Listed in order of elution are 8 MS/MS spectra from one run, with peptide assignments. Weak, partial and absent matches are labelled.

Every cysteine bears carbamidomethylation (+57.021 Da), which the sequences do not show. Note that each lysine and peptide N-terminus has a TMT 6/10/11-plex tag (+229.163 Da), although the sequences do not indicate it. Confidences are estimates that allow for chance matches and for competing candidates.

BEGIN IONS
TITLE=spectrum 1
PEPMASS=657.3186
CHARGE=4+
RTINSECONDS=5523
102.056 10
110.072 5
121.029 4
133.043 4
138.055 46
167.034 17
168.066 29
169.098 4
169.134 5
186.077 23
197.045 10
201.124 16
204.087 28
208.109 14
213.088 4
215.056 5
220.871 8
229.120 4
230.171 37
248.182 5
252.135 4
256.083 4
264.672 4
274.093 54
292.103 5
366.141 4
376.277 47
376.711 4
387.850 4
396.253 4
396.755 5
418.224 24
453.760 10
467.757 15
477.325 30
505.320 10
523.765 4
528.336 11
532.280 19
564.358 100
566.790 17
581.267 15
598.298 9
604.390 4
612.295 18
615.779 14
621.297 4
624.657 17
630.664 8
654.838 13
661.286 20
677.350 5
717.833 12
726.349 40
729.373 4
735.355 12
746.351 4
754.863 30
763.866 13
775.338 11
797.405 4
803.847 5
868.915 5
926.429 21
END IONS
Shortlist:
1. ERHNS[+79.9663]VECLDGLDDISTK (prob. 99%)
Modifications: phosphorylation on S5
Chemical formula: C100[13C]8H179N28[15N]2O41PS
Precursor mass error: -2.2 ppm
Explained intensity: 52%
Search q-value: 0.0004
Protein's organism: Mus musculus
Peak assignments: {"376.277": "y1", "477.325": "y2", "564.358": "y3", "581.267": "b7²⁺", "387.850": "b7³⁺", "661.286": "b8²⁺", "717.833": "b9²⁺", "775.338": "b10²⁺", "803.847": "b11²⁺", "418.224": "b5-H3PO4²⁺", "467.757": "b6-H3PO4²⁺", "532.280": "b7-H3PO4²⁺", "612.295": "b8-H3PO4²⁺", "726.349": "b10-H3PO4²⁺", "754.863": "b11-H3PO4²⁺", "868.915": "b13-H3PO4²⁺", "926.429": "b14-H3PO4²⁺", "201.124": "internal-IS", "229.120": "internal-VE", "102.056": "Imm-E", "110.072": "Imm-H", "133.043": "Imm-C(cam)", "230.171": "tag ion"}

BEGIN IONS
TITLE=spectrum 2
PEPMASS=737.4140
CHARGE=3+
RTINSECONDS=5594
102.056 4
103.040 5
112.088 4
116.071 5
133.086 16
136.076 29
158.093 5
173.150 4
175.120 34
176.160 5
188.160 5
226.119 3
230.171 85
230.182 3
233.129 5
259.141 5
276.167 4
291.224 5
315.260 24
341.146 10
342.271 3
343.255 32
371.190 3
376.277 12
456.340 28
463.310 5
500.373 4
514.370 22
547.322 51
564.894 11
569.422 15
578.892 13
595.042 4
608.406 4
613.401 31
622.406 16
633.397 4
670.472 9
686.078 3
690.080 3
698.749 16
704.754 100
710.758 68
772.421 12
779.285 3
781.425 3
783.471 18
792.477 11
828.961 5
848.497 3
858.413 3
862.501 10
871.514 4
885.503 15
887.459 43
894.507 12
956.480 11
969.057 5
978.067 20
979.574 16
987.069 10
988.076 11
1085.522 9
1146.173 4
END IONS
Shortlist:
1. ILITKES[+79.9663]PQDSAITR (prob. 99%)
Modifications: phosphorylation on S7
Chemical formula: C88[13C]8H167N22[15N]2O32P
Precursor mass error: +3.5 ppm
Explained intensity: 64%
Protein's organism: Mus musculus
Peak assignments: {"175.120": "y1", "276.167": "y2", "547.322": "y5", "887.459": "y8", "343.255": "b1", "456.340": "b2", "569.422": "b3", "670.472": "b4", "514.370": "b5²⁺", "578.892": "b6²⁺", "158.093": "y1-NH3", "259.141": "y2-NH3", "956.480": "y9-H3PO4", "1085.522": "y10-H3PO4", "772.421": "y12-H3PO4²⁺", "828.961": "y13-H3PO4²⁺", "885.503": "y14-H3PO4²⁺", "613.401": "b7-H3PO4²⁺", "783.471": "b10-H3PO4²⁺", "862.501": "b12-H3PO4²⁺", "315.260": "a1", "704.754": "precursor-H3PO4³⁺", "226.119": "internal-PQ", "341.146": "internal-PQD", "102.056": "Imm-E", "112.088": "Imm-R-NH3", "230.171": "tag ion"}

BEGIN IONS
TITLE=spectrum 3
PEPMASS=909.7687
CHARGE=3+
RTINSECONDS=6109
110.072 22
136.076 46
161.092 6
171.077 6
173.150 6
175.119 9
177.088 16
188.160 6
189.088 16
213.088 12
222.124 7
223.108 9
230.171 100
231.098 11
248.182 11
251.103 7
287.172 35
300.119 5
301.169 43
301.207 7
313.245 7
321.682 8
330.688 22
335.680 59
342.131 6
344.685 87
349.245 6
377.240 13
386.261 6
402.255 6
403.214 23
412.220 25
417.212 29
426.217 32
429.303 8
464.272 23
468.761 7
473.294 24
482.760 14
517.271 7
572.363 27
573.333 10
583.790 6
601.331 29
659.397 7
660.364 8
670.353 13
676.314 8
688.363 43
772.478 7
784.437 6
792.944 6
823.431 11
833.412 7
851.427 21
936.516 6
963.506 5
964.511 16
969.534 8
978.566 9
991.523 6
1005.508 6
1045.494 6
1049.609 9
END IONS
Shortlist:
1. FSHSYLS[+79.9663]DSDTEAKLTETSA (prob. 40%)
2. FSHSYLSDS[+79.9663]DTEAKLTETSA (prob. 40%)
3. FSHSYLSDSDT[+79.9663]EAKLTETSA (prob. 20%)
Protein's organism: Mus musculus
Peak assignments for the leading candidate: {"177.088": "y2", "978.566": "y7", "1049.609": "y8", "377.240": "b1", "464.272": "b2", "601.331": "b3", "301.169": "b3²⁺", "688.363": "b4", "344.685": "b4²⁺", "851.427": "b5", "426.217": "b5²⁺", "964.511": "b6", "482.760": "b6²⁺", "670.353": "b4-H2O", "335.680": "b4-H2O²⁺", "833.412": "b5-H2O", "417.212": "b5-H2O²⁺", "517.271": "b7-H3PO4²⁺", "349.245": "a1", "573.333": "a3", "660.364": "a4", "823.431": "a5", "936.516": "a6", "161.092": "internal-TS-CO", "171.077": "internal-TS-H2O", "189.088": "internal-TS", "213.088": "internal-TE-H2O", "223.108": "internal-SY-CO", "231.098": "internal-TE", "251.103": "internal-SY", "429.303": "internal-AK", "659.397": "internal-TEAK", "110.072": "Imm-H", "136.076": "Imm-Y", "230.171": "tag ion"}

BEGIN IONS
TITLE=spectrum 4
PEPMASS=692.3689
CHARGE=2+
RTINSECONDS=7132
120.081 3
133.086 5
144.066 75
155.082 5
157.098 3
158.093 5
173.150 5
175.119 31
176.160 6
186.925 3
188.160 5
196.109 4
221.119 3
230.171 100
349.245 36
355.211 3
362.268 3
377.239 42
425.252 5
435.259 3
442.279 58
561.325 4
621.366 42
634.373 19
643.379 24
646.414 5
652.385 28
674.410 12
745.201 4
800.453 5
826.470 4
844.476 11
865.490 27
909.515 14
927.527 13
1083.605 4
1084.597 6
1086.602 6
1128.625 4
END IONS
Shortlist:
1. FPSLTS[+79.9663]PGLR (prob. 95%)
Modifications: phosphorylation on S6
Chemical formula: C57[13C]4H100N14[15N]O19P
Precursor mass error: +5.1 ppm
Explained intensity: 55%
Protein's organism: Mus musculus
Peak assignments: {"175.119": "y1", "442.279": "y4", "377.239": "b1", "561.325": "b3", "674.410": "b4", "158.093": "y1-NH3", "425.252": "y4-NH3", "909.515": "y9-H3PO4", "844.476": "b6-H3PO4", "349.245": "a1", "646.414": "a4", "643.379": "precursor-H3PO4²⁺", "120.081": "Imm-F", "230.171": "tag ion"}

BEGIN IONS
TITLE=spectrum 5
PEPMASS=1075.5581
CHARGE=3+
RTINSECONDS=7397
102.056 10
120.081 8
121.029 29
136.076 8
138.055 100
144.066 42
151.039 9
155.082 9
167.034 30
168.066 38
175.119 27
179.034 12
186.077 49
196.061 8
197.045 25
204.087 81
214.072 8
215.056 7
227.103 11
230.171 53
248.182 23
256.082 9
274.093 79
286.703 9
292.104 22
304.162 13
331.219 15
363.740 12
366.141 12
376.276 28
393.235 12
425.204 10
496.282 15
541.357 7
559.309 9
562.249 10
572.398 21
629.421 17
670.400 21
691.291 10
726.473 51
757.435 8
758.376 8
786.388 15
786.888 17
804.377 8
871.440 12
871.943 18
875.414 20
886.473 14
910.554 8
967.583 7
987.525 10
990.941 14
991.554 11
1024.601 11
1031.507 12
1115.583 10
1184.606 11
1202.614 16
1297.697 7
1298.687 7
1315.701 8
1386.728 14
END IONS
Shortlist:
1. GPRPGS[+79.9663]LDYSSGEGLGLTFGGPSPGPVK (prob. 85%)
Modifications: phosphorylation on S6
Chemical formula: C135[13C]8H225N34[15N]2O46P
Precursor mass error: +6.3 ppm
Explained intensity: 27%
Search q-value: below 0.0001
Protein's organism: Mus musculus
Peak assignments: {"376.276": "y1", "572.398": "y3", "286.703": "y3²⁺", "629.421": "y4", "726.473": "y5", "363.740": "y5²⁺", "910.554": "y7", "967.583": "y8", "1024.601": "y9", "991.554": "b8-H3PO4", "496.282": "b8-H3PO4²⁺", "786.388": "b14-H3PO4²⁺", "871.440": "b16-H3PO4²⁺", "102.056": "Imm-E", "120.081": "Imm-F", "136.076": "Imm-Y", "230.171": "tag ion", "786.888": "b14-H3PO4²⁺ iso1", "871.943": "b16-H3PO4²⁺ iso1"}

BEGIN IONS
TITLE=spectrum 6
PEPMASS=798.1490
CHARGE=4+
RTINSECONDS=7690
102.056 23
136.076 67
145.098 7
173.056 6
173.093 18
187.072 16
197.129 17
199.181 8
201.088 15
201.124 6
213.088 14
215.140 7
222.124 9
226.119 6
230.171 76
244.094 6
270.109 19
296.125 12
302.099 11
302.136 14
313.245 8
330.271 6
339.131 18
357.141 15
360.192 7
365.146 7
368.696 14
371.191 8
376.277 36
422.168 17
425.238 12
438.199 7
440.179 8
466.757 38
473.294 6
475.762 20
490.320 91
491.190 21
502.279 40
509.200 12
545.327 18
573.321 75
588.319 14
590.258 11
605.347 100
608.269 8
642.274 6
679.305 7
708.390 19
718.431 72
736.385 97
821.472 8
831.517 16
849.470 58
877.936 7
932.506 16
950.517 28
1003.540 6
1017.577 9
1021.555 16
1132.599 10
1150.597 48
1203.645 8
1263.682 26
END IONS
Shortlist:
1. TGNAYLTAELST[+79.9663]PDGSVADGEILDNK (prob. 65%)
2. TGNAYLTAELSTPDGS[+79.9663]VADGEILDNK (prob. 20%)
3. TGNAYLTAELS[+79.9663]TPDGSVADGEILDNK (prob. 15%)
Peak assignments for the leading candidate: {"376.277": "y1", "490.320": "y2", "605.347": "y3", "718.431": "y4", "831.517": "y5", "1017.577": "y7", "1132.599": "y8", "1203.645": "y9", "502.279": "b3", "573.321": "b4", "736.385": "b5", "849.470": "b6", "950.517": "b7", "1021.555": "b8", "1150.597": "b9", "1263.682": "b10", "473.294": "y2-NH3", "588.319": "y3-NH3", "932.506": "b7-H2O", "1003.540": "b8-H2O", "545.327": "a4", "708.390": "a5", "821.472": "a6", "145.098": "internal-TA-CO", "173.056": "internal-DG", "173.093": "internal-TA", "187.072": "internal-AD", "197.129": "internal-LT-H2O", "201.088": "internal-AE", "201.124": "internal-LS", "213.088": "internal-PD", "215.140": "internal-LT", "244.094": "internal-ADG", "270.109": "internal-PDG", "302.099": "internal-DGE", "302.136": "internal-TAE", "357.141": "internal-PDGS", "102.056": "Imm-E", "136.076": "Imm-Y", "230.171": "tag ion"}

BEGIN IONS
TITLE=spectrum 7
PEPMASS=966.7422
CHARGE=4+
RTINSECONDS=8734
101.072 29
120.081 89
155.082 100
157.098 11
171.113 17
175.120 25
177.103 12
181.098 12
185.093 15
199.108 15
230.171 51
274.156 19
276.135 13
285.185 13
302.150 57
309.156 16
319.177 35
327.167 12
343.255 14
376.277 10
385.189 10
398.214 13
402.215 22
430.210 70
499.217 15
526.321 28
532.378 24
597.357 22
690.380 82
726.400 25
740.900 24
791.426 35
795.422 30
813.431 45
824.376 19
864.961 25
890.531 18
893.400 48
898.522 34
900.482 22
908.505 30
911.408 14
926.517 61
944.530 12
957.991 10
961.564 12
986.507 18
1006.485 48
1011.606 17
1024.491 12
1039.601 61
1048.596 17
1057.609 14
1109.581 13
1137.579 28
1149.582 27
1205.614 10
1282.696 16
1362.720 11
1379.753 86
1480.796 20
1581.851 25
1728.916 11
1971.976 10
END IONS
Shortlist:
1. LGGS[+79.9663]AESLIPGFQPTQGDAFTTPSFSAGTAEKR (prob. 99%)
Modifications: phosphorylation on S4
Chemical formula: C162[13C]8H266N41[15N]2O57P
Precursor mass error: +5.5 ppm
Explained intensity: 84%
Protein's organism: Mus musculus
Peak assignments: {"175.120": "y1", "532.378": "y2", "890.531": "y6", "961.564": "y7", "1048.596": "y8", "1282.696": "y10", "1379.753": "y11", "690.380": "y11²⁺", "1480.796": "y12", "740.900": "y12²⁺", "1581.851": "y13", "791.426": "y13²⁺", "1728.916": "y14", "864.961": "y14²⁺", "900.482": "y15²⁺", "957.991": "y16²⁺", "986.507": "y17²⁺", "1149.582": "y20²⁺", "343.255": "b1", "824.376": "b6", "911.408": "b7", "1024.491": "b8", "1137.579": "b9", "944.530": "y7-NH3", "1362.720": "y11-NH3", "526.321": "b4-H3PO4", "597.357": "b5-H3PO4", "726.400": "b6-H3PO4", "813.431": "b7-H3PO4", "893.400": "b7-H2O", "926.517": "b8-H3PO4", "1006.485": "b8-H2O", "1039.601": "b9-H3PO4", "1109.581": "a9", "155.082": "internal-PG", "157.098": "internal-PS-CO", "171.113": "internal-PT-CO", "181.098": "internal-PT-H2O", "185.093": "internal-PS", "199.108": "internal-PT", "276.135": "internal-FQ", "302.150": "internal-PGF", "309.156": "internal-QPT-H2O", "327.167": "internal-QPT", "430.210": "internal-PGFQ", "499.217": "internal-PTQGD", "101.072": "Imm-Q", "120.081": "Imm-F", "230.171": "tag ion"}

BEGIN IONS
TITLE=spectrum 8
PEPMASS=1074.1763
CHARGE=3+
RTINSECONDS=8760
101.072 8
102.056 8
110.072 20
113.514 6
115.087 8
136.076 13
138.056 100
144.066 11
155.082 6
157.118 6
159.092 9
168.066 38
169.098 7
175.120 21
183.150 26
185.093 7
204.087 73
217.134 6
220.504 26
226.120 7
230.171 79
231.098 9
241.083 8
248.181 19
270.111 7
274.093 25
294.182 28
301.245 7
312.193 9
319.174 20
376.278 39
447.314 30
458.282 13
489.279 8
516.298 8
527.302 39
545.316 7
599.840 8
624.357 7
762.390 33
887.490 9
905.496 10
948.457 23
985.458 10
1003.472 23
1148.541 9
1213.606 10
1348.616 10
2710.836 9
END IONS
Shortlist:
1. LDS[+79.9663]PPPSPITEASEAAEAAEADSWAVSGR (prob. 75%)
2. LDSPPPS[+79.9663]PITEASEAAEAAEADSWAVSGR (prob. 15%)
Protein's organism: Mus musculus
Peak assignments for the leading candidate: {"175.120": "y1", "319.174": "y3", "489.279": "y5", "762.390": "y7", "948.457": "y9", "1148.541": "y11", "1348.616": "y13", "458.282": "b2", "1003.472": "b7", "1213.606": "b9", "527.302": "b3-H3PO4", "624.357": "b4-H3PO4", "905.496": "b7-H3PO4", "985.458": "b7-H2O", "294.182": "internal-PIT-H2O", "312.193": "internal-PIT", "102.056": "Imm-E", "159.092": "Imm-W", "230.171": "tag ion"}

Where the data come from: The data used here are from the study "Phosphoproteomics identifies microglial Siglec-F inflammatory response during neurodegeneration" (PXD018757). Taxon: Mus musculus. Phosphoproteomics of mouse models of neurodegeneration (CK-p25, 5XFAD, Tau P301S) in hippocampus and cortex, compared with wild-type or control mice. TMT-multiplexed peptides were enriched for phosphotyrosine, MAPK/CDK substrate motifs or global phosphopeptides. Experimental condition: method: TMT labelled, phosphopeptide enrichment, LC-MS/MS. Proteins were digested with trypsin. Fragmentation technique: HCD.